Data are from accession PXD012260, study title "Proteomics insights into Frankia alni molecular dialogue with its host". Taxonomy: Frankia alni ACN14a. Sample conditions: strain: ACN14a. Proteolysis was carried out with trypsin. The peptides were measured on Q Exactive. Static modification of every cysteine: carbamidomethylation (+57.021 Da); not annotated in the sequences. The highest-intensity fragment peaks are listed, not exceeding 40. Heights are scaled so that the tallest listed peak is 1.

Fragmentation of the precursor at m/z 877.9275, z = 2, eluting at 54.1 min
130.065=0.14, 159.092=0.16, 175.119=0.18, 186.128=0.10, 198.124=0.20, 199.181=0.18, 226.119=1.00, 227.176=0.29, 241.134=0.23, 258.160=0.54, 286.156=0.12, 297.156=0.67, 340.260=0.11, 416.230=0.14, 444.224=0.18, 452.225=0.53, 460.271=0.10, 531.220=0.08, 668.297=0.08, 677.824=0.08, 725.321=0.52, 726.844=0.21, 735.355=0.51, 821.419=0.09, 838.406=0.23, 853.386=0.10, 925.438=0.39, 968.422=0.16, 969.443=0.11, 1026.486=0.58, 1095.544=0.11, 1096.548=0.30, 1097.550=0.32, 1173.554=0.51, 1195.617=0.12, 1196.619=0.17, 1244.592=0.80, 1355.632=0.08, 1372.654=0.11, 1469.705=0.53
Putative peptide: WVPQAFTSLGTDGYGR, probability 0.99
Chemical formula: C80H115N21O24; Calculated monoisotopic mass: 1753.8424 Da; Mass error: -1.1 ppm; Explained intensity: 74%; Bonds covered: 11 of 15; Species: Frankia alni; Measured neutral mass: 1753.840 Da
Interpreted peaks:
130.065=0.14 "none", 159.092=0.16 "imm W", 175.119=0.18 "y1", 186.128=0.10 "none", 198.124=0.20 "PQ-CO internal", 199.181=0.18 "none", 226.119=1.00 "PQ internal", 227.176=0.29 "none", 241.134=0.23 "none", 258.160=0.54 "a2", 286.156=0.12 "b2", 297.156=0.67 "PQA internal", 340.260=0.11 "none", 416.230=0.14 "none", 444.224=0.18 "PQAF internal", 452.225=0.53 "y4", 460.271=0.10 "none", 531.220=0.08 "none", 668.297=0.08 "y6", 677.824=0.08 "y13-H2O++", 725.321=0.52 "y7", 726.844=0.21 "y14-NH3++", 735.355=0.51 "y14++", 821.419=0.09 "none", 838.406=0.23 "y8", 853.386=0.10 "none", 925.438=0.39 "y9", 968.422=0.16 "none", 969.443=0.11 "none", 1026.486=0.58 "y10", 1095.544=0.11 "none", 1096.548=0.30 "none", 1097.550=0.32 "none", 1173.554=0.51 "y11", 1195.617=0.12 "none", 1196.619=0.17 "none", 1244.592=0.80 "y12", 1355.632=0.08 "y13-NH3", 1372.654=0.11 "y13", 1469.705=0.53 "y14"